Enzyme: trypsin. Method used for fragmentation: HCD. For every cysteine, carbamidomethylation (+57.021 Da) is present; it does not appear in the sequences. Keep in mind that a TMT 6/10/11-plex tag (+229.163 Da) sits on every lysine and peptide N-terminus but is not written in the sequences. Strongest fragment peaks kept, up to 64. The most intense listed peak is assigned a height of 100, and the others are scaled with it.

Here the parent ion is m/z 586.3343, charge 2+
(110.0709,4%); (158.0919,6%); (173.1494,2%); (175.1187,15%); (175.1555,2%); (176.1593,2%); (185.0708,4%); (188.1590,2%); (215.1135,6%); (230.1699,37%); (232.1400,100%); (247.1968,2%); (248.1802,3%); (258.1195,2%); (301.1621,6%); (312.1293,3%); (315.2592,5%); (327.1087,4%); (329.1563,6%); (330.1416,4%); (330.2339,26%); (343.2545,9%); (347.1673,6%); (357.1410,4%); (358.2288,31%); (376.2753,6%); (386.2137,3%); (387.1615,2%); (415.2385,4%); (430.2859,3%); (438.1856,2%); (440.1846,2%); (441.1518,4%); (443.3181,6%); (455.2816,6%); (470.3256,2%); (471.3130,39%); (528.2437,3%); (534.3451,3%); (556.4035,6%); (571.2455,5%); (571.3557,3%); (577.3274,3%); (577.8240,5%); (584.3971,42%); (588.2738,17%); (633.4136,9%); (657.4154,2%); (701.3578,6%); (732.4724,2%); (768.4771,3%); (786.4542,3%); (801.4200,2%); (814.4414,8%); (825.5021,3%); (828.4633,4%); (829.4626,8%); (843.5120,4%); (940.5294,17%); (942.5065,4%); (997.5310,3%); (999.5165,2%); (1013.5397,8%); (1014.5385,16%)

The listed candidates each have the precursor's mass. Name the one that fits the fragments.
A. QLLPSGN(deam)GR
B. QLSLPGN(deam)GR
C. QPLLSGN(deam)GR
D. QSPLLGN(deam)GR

Answer: A

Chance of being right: 99%
Peaks accounted for: y1-NH3 at 158.0919, y1 at 175.1187, y2-NH3 at 215.1135, intact tag at 230.1699, y2 at 232.1400, y3-H2O at 329.1563, y3-NH3 at 330.1416, a1 at 330.2339, y3 at 347.1673, PSGN(deam) internal at 357.1410, b1 at 358.2288, y4-NH3 at 387.1615, a2 at 443.3181, b2 at 471.3130, a3 at 556.4035, y6-NH3 at 571.2455, precursor-H2O^2 at 577.3274, precursor-NH3^2 at 577.8240, b3 at 584.3971, y6 at 588.2738, y7 at 701.3578, b5 at 768.4771, y8 at 814.4414, b6 at 825.5021, b7 at 940.5294